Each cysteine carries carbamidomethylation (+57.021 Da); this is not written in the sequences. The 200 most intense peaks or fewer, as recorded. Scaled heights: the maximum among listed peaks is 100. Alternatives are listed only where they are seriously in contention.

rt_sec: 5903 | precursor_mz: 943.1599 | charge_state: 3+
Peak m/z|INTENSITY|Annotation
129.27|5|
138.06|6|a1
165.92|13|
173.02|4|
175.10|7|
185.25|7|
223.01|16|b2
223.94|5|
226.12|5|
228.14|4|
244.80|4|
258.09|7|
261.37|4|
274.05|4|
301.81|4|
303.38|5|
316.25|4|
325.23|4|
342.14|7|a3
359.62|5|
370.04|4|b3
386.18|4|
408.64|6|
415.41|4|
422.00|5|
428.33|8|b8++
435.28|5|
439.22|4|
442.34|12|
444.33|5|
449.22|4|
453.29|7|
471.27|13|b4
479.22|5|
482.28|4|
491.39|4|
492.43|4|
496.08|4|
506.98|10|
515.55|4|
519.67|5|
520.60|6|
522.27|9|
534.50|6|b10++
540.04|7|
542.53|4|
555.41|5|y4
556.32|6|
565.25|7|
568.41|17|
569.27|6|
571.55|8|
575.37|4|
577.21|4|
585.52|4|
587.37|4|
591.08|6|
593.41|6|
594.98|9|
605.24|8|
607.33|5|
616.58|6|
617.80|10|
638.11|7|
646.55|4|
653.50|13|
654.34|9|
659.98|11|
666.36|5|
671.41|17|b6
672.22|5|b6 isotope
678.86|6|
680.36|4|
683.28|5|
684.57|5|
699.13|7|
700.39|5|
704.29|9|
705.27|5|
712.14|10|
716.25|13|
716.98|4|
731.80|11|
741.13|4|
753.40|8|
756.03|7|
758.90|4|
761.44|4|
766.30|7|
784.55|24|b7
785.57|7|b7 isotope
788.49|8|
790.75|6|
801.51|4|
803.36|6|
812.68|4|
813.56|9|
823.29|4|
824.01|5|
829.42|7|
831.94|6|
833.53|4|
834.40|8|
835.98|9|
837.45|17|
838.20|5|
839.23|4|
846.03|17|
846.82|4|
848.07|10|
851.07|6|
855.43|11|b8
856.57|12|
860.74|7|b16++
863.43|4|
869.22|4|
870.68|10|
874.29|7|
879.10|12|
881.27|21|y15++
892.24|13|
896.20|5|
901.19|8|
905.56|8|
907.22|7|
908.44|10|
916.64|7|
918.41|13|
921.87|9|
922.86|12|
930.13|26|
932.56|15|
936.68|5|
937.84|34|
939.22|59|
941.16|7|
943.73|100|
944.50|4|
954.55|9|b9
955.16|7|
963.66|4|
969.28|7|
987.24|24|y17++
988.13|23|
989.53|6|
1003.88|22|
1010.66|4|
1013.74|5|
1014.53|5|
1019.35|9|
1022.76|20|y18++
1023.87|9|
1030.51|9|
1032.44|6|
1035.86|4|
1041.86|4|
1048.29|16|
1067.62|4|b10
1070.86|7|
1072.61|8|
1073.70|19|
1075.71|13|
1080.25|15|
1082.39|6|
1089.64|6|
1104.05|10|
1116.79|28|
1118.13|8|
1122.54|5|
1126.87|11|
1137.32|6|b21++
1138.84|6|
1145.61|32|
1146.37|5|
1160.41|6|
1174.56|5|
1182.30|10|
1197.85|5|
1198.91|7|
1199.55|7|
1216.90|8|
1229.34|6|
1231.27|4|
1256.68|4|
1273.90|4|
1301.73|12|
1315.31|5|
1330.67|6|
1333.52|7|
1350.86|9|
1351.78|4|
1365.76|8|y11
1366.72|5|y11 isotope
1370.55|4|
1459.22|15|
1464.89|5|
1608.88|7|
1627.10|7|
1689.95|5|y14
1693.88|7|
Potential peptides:
#1 [+27.9949]-HGFTSLLAVIAPNLPCKPNTLM[+15.9949]FNK	very likely
Elemental formula: C128H203N33O35S2
Calculated mass: 2826.4561 Da
Precursor mass error: +0.6 ppm
Share of listed intensity explained: 14%
Backbone bonds with an ion: 12 of 24
Precursor neutral mass: 2826.458 Da
Order not shown by the fragments: H1-G2, S5-L6, P12-L14, P15-C16, K17-L21, M22-K25

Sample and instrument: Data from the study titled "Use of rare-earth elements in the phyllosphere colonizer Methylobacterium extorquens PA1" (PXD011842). The sample was obtained from Methylorubrum extorquens PA1. Sample conditions: strain: PA1; material: bacterial cells. Protease: trypsin. These are HCD spectra acquired on Orbitrap Fusion. Fragment tolerance: 0.5 m/z.